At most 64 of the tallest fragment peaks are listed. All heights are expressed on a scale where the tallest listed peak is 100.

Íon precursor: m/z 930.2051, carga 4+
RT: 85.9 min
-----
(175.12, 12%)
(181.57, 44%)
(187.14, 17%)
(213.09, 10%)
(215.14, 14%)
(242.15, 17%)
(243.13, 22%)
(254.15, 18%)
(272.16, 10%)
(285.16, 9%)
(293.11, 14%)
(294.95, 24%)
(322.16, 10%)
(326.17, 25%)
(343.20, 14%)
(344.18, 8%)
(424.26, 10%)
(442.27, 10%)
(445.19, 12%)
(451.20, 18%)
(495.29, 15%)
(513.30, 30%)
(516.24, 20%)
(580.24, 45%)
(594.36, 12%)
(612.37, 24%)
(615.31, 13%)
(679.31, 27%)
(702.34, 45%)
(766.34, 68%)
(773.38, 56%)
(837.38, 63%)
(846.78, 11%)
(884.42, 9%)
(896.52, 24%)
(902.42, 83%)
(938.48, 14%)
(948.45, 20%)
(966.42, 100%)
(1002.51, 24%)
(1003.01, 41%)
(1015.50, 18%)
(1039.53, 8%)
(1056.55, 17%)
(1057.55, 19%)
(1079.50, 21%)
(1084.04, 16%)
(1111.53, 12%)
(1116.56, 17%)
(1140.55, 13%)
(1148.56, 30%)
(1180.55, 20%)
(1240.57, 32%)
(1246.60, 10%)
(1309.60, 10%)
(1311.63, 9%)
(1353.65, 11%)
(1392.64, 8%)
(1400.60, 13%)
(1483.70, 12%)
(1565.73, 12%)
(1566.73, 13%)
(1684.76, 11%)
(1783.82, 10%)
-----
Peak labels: y1 +R 175.12 | y2 +M[+15.9949] 322.16 | y3 +E 451.20 | y4 +E 580.24 | y5 +V 679.31 | y6 +S 766.34 | y7 +A 837.38 | y8 +E 966.42 | y9 +I 1079.50 | y10 +T 1180.55 | y11 +E 1309.60 | b3 +ASL 272.16 | b4 +A 343.20 | b5 +K[+42.0106] 513.30 | b6 +V 612.37 | b8 +NK[+42.0106] 896.52 | b9 +C[+57.0215] 1056.55 | b16^2 938.48 | b17^2 +Q 1002.51 | b18^2 +Y 1084.04 | b19^2 +E 1148.56 | y4-CH4SO 516.24 | y5-CH4SO 615.31 | y6-CH4SO 702.34 | y7-CH4SO 773.38 | y8-CH4SO 902.42 | y9-CH4SO 1015.50 | y10-CH4SO 1116.56 | b3-H2O 254.15 | b5-H2O 495.29 | b6-H2O 594.36 | b9-NH3 1039.53 | b22-NH3^2 1311.63 | int. TI-CO 187.14 | int. PD 213.09 | int. TI 215.14 | int. AK[+42.0106] 242.15 | int. EL 243.13 | int. NK[+42.0106] 285.16 | int. YE 293.11 | int. LET-H2O 326.17 | int. LET 344.18 | int. SLAK[+42.0106] 442.27 | int. NK[+42.0106]C[+57.0215] 445.19 | b17^2 iso1 1003.01 | b9 iso1 1057.55
Sequence: ASLAK[+42.0106]VNK[+42.0106]C[+57.0215]PPDHPYIQYELETIEASVEEM[+15.9949]R
Estimated probability: 90%
PTMs: acetylation on K5, acetylation on K8, carbamidomethylation on C9 and oxidation on M30
Elemental formula: C162H253N41O55S2
Calculated monoisotopic mass: 3716.7702 Da
Precursor error: +5.7 ppm
Backbone bonds with an ion: 21 of 30
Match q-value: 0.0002
Source protein: Low-affinity glucose transporter HXT1 (HXT1, P32465)
Observed mass: 3716.791 Da
Order taken from the database: A1-L3, N7-K8, P10-I16

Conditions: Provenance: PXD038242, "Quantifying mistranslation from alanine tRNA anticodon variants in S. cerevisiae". The biological source of the sample is Saccharomyces cerevisiae. Experimental condition: material: cells; medium: medium lacking leucine and uracil. Protein cleavage by trypsin. The spectra come from Orbitrap Eclipse, and fragmentation was by HCD.